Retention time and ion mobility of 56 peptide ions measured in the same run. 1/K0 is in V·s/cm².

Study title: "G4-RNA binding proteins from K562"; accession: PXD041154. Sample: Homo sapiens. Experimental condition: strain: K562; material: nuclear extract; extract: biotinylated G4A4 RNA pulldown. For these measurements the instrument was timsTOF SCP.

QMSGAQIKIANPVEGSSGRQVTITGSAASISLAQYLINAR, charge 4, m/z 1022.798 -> 1/K0 1.217, RT 38.1 min
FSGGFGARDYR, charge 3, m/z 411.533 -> 1/K0 0.737, RT 16.7 min
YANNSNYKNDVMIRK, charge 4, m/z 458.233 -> 1/K0 0.754, RT 13.7 min
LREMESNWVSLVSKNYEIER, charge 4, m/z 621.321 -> 1/K0 0.882, RT 31.8 min
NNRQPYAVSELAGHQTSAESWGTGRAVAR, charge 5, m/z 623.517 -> 1/K0 0.925, RT 20.6 min
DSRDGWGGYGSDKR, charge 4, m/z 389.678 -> 1/K0 0.705, RT 13.9 min
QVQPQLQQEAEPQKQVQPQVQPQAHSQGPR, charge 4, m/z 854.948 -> 1/K0 1.018, RT 15.4 min
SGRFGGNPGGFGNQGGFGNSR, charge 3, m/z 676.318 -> 1/K0 0.839, RT 19.2 min
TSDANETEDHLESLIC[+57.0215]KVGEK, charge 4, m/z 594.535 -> 1/K0 0.842, RT 29.9 min
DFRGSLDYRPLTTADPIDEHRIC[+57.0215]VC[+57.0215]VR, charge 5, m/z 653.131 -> 1/K0 0.932, RT 27.9 min
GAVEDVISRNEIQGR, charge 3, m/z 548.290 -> 1/K0 0.770, RT 21.3 min
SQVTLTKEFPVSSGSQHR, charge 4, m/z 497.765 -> 1/K0 0.830, RT 17.9 min
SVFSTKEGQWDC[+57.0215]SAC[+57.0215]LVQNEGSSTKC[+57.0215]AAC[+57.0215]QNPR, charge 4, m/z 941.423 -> 1/K0 1.081, RT 23.2 min
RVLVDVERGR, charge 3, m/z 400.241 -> 1/K0 0.740, RT 12.5 min
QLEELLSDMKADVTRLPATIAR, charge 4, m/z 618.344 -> 1/K0 0.885, RT 40.6 min
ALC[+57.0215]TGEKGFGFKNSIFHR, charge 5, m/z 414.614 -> 1/K0 0.755, RT 22.5 min
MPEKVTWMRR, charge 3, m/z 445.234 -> 1/K0 0.731, RT 16.1 min
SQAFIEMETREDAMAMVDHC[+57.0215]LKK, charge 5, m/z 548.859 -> 1/K0 0.777, RT 30.6 min
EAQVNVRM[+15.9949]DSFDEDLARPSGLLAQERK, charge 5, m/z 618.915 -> 1/K0 0.894, RT 24.9 min
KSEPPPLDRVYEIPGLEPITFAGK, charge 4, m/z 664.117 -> 1/K0 0.932, RT 35.0 min
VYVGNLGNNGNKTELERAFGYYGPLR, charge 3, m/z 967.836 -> 1/K0 1.151, RT 31.4 min
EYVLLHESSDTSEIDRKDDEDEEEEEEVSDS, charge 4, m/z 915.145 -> 1/K0 0.919, RT 22.9 min
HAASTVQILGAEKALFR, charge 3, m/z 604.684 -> 1/K0 0.924, RT 27.6 min
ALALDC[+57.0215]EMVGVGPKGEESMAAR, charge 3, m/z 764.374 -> 1/K0 0.979, RT 26.2 min
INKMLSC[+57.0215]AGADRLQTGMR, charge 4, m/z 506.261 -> 1/K0 0.826, RT 18.6 min
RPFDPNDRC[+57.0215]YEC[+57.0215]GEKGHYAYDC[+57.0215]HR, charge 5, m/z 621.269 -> 1/K0 0.889, RT 14.1 min
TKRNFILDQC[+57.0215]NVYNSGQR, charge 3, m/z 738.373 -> 1/K0 0.906, RT 19.2 min
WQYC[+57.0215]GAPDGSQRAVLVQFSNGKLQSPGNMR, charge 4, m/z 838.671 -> 1/K0 1.036, RT 29.0 min
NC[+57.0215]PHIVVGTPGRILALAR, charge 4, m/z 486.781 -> 1/K0 0.837, RT 26.6 min
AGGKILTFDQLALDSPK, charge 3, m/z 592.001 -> 1/K0 0.855, RT 30.1 min
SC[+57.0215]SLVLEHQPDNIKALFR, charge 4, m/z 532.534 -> 1/K0 0.841, RT 28.6 min
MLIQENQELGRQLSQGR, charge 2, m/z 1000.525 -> 1/K0 1.195, RT 23.5 min
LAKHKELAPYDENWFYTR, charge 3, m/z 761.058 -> 1/K0 0.911, RT 24.0 min
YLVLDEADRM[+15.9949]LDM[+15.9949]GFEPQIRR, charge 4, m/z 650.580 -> 1/K0 0.889, RT 30.3 min
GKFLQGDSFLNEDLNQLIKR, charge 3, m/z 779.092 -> 1/K0 1.013, RT 34.9 min
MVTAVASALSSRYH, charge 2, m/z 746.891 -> 1/K0 1.072, RT 23.2 min
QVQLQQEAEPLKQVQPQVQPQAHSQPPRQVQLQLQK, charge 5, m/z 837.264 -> 1/K0 1.021, RT 22.3 min
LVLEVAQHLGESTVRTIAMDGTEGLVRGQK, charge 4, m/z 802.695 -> 1/K0 1.023, RT 38.4 min
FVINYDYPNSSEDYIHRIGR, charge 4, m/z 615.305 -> 1/K0 0.857, RT 28.5 min
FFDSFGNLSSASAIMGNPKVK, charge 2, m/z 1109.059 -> 1/K0 1.245, RT 34.1 min
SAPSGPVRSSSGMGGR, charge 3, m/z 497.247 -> 1/K0 0.754, RT 9.7 min
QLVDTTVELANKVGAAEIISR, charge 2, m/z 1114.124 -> 1/K0 1.255, RT 34.8 min
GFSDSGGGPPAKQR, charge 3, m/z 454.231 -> 1/K0 0.723, RT 9.1 min
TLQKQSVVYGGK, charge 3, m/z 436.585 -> 1/K0 0.745, RT 11.6 min
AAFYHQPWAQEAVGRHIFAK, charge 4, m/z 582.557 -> 1/K0 0.850, RT 24.7 min
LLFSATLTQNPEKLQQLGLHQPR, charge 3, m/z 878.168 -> 1/K0 1.123, RT 30.8 min
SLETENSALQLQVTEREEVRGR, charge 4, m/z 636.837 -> 1/K0 0.876, RT 22.5 min
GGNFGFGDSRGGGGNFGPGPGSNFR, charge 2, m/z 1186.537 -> 1/K0 1.218, RT 25.7 min
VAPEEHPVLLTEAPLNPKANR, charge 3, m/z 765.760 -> 1/K0 1.004, RT 21.8 min
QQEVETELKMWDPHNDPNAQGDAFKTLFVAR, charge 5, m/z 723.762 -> 1/K0 1.007, RT 34.6 min
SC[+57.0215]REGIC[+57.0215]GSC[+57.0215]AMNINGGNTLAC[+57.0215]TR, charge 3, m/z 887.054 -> 1/K0 0.966, RT 20.7 min
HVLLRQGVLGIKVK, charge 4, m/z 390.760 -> 1/K0 0.738, RT 18.9 min
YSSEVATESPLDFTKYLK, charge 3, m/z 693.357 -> 1/K0 0.934, RT 36.3 min
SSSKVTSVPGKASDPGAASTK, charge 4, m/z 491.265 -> 1/K0 0.811, RT 8.8 min
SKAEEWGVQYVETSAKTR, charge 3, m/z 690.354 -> 1/K0 0.937, RT 23.0 min
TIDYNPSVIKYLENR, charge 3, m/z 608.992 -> 1/K0 0.908, RT 30.8 min